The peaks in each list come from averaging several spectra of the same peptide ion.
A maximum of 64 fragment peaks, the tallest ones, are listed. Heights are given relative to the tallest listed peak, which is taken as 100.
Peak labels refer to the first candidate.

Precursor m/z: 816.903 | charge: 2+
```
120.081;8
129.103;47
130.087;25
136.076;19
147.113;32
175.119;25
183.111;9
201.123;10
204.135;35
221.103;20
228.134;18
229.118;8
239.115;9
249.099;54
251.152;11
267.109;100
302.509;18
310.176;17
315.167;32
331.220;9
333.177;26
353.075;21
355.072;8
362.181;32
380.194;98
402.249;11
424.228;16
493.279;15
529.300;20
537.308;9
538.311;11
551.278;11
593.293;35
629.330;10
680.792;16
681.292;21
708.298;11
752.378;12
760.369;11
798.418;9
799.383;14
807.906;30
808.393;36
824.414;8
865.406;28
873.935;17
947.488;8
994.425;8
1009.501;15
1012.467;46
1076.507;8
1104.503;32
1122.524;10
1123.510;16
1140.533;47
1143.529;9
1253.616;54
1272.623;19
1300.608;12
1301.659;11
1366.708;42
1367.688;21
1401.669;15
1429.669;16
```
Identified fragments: 147.113 = y1, 204.135 = y2, 333.177 = y3, 529.300 = y5, 808.393 = y8, 865.406 = y9, 1012.467 = y10, 1140.533 = y11, 1253.616 = y12, 1366.708 = y13, 752.378 = y14^2+, 267.109 = b2, 380.194 = b3, 493.279 = b4, 1104.503 = b10, 1429.669 = b13, 129.103 = y1-H2O, 130.087 = y1-NH3, 315.167 = y3-H2O, 1122.524 = y11-H2O, 1123.510 = y11-NH3, 249.099 = b2-H2O, 362.181 = b3-H2O, 239.115 = a2, 1076.507 = a10, 1401.669 = a13, 807.906 = precursor-H2O^2+, 201.123 = internal VE-CO, 229.118 = internal VE, 251.152 = internal HL, 120.081 = immonium F
Matches:
1. EHLIQFGGAEPVEGK with a sodium ion in place of a proton (+21.982 Da); the site is not settled	high, 99%
From protein: Glucokinase (glk, P0A6V8) | Position in protein: 114-128

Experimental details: Sample origin: Escherichia coli. Fragmentation used: HCD.